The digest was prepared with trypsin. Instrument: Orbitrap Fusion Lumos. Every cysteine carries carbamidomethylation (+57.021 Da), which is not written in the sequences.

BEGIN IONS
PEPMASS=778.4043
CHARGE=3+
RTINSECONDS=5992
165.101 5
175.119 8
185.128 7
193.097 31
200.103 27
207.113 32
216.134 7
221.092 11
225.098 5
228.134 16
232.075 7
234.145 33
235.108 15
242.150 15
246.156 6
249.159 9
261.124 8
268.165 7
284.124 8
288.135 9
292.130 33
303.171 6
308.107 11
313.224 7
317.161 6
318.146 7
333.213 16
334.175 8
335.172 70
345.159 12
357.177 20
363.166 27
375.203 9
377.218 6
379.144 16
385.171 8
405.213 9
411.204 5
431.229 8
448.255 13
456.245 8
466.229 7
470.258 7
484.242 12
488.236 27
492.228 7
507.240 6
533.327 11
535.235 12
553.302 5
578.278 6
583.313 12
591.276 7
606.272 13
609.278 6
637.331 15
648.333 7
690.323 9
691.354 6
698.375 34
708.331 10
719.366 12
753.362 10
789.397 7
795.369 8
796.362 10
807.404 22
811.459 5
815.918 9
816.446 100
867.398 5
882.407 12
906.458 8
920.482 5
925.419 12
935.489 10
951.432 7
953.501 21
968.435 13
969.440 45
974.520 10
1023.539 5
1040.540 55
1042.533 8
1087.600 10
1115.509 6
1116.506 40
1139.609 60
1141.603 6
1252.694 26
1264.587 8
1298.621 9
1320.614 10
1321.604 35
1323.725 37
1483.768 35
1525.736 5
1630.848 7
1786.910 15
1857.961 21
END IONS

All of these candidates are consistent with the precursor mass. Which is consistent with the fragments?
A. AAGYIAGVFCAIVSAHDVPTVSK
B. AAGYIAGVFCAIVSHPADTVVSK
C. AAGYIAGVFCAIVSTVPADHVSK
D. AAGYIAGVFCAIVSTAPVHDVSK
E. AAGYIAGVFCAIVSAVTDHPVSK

Option B, AAGYIAGVFCAIVSHPADTVVSK. Counting the matched b and y ions gives 14 for A, 16 for B, 14 for C, 14 for D and 14 for E.

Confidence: 99%
Ions assigned: 200.103 (b3); 216.134 (y2-H2O); 228.134 (int(AGV)); 234.145 (y2); 242.150 (int(IAG)); 284.124 (int(PAD)); 292.130 (int(AGY)); 333.213 (y3); 334.175 (int(GYI)); 335.172 (a4); 345.159 (b4-H2O); 363.166 (b4); 375.203 (int(AGVF)); 379.144 (int(FCA)); 385.171 (int(PADT)); 405.213 (int(AGYI)); 484.242 (int(PADTV)); 492.228 (int(FCAI)); 533.327 (y5); 583.313 (int(PADTVV)); 807.404 (y15-NH3++); 815.918 (y15++); 816.446 (y8); 920.482 (y18-H2O++); 935.489 (y9-H2O); 953.501 (y9); 1040.540 (y10); 1139.609 (y11); 1252.694 (y12); 1323.725 (y13); 1483.768 (y14); 1630.848 (y15); 1786.910 (y17); 1857.961 (y18)